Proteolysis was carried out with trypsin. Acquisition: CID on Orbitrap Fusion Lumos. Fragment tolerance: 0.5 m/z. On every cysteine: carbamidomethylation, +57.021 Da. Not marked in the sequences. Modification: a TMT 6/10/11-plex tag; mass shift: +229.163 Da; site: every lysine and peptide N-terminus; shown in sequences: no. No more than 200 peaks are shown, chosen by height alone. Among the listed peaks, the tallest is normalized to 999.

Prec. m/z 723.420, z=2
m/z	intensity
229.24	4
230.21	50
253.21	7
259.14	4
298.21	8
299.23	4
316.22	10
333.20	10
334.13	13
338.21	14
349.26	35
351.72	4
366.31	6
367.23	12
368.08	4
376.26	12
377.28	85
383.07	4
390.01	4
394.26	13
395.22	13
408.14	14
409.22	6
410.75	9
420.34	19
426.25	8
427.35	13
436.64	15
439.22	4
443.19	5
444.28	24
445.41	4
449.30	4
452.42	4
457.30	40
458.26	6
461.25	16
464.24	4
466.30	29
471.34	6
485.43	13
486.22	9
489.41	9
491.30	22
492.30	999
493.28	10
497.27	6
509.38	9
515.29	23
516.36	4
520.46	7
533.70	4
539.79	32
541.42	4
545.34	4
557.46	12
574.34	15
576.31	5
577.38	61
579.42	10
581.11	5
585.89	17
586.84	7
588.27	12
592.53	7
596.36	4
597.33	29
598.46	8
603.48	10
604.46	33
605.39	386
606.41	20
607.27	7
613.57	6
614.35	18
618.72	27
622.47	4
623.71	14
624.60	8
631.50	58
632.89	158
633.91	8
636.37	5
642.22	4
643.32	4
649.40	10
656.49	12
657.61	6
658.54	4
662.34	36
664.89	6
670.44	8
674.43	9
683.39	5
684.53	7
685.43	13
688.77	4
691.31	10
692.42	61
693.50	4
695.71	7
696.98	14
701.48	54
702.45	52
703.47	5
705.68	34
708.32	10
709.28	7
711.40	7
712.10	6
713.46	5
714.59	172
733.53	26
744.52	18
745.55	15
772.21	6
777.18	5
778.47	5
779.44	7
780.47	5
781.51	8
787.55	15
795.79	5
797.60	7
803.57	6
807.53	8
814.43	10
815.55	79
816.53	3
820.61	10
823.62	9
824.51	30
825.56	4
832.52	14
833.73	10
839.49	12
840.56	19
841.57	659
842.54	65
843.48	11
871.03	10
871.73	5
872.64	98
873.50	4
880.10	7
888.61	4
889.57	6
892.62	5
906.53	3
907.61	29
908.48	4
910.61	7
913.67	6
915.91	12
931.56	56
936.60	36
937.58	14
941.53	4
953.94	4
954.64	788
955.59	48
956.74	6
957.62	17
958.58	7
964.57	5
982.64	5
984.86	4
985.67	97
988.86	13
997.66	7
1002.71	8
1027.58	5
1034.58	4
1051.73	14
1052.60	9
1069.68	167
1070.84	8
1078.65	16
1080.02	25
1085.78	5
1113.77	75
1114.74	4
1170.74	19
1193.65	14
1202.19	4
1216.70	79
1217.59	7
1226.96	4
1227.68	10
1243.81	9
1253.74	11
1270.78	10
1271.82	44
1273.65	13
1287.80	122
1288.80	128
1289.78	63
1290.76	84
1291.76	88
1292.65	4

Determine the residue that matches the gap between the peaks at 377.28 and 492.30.
The gap comes to 115.02. The residue that fits is aspartate (D), residue mass 115.03.

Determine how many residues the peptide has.
Its length is 11 residues.

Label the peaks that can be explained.
y6+	631.50
y8+	841.57
y9+	954.64
y10+	1069.68
b1+	377.28
b2+	492.30
b3+	605.39
b4+	702.45
b5+	815.55
b6+	872.64
b7+	985.67
b8+	1113.77
b10+	1271.82
y4-NH3+	444.28
y8-NH3+	824.51
y9-H2O+	936.60
a1+	349.26
a3+	577.38
prec-H2O++	714.59
y4-NH3+ 13C	445.41
b2+ 13C	493.28
b3+ 13C	606.41
b4+ 13C	703.47
b5+ 13C	816.53
y8-NH3+ 13C	825.56
y8+ 13C	842.54
b6+ 13C	873.50
y9-H2O+ 13C	937.58
y9+ 13C	955.59
y10+ 13C	1070.84
b8+ 13C	1114.74

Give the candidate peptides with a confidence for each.
FDIPLGLQGTR [99%]

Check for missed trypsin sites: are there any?
The peptide contains none.

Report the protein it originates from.
Pre-mRNA cleavage complex 2 protein Pcf11 (PCF11, O94913), residues 1105 to 1115.

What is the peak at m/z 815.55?
The identity of the m/z 815.55 peak is b5+: the first 5 residues (FDIPL), charge 1+.

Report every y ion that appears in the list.
y6, y8, y9 and y10.